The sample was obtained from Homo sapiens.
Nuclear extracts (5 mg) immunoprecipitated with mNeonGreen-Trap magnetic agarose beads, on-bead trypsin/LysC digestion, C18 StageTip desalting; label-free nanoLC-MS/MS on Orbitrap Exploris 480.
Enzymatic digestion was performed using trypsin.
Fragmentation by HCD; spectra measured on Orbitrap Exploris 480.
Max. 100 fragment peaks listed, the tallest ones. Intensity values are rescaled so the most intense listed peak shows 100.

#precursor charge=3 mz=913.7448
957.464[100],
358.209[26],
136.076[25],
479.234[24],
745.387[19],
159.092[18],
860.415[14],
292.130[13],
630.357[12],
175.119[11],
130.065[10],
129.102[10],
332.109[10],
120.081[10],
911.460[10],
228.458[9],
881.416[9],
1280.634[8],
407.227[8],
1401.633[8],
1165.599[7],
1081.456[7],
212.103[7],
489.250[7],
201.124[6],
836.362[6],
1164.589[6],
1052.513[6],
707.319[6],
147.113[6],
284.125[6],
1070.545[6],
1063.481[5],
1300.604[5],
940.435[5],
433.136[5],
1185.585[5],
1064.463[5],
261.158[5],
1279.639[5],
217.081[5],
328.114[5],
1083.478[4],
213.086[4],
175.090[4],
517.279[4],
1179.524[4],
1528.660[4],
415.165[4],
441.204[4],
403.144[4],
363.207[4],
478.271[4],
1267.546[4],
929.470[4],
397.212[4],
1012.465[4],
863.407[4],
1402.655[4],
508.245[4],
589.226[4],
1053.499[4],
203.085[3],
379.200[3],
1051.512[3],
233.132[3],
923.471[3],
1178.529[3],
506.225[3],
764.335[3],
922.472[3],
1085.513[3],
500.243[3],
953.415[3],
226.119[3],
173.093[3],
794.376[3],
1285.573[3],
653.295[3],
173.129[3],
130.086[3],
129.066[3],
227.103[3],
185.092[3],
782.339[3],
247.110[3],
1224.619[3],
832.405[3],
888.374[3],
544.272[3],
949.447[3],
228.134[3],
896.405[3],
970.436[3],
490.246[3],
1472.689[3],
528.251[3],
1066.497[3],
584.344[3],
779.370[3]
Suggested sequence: AGYVDFENGQWATDDIPDDLNS[+27.9949]IR
ID confidence: 85%
Modifications: formylation on S22; Elemental formula: C119H171N31O44; Precursor error: +1.1 ppm; Intensity explained: 53%; Backbone bonds with an ion: 18 of 23; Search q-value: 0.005; Taxon: Homo sapiens; Stretches of unproven order: A1-G2, V4-D5, N8-G9, N21-I23
Explained peaks:
- 120.081: F immonium
- 129.066: b(2)
- 136.076: Y immonium
- 159.092: W immonium
- 173.093: internal AT
- 175.119: y(1)
- 185.092: internal PD-CO
- 213.086: internal PD
- 217.081: internal TD
- 228.134: internal LN
- 292.130: b(3)
- 328.114: internal PDD
- 332.109: internal TDD
- 403.144: internal ATDD
- 479.234: y(8)^2+
- 500.243: y(4)-NH3
- 506.225: b(5)
- 517.279: y(4)
- 630.357: y(5)
- 653.295: b(6)
- 745.387: y(6)
- 764.335: b(7)-H2O
- 782.339: b(7)
- 860.415: y(7)
- 940.435: y(8)-NH3
- 953.415: b(9)
- 957.464: y(8)
- 970.436: y(17)-H2O^2+
- 1070.545: y(9)
- 1081.456: b(10)
- 1185.585: y(10)
- 1267.546: b(11)
- 1300.604: y(11)
- 1401.633: y(12)
- 1472.689: y(13)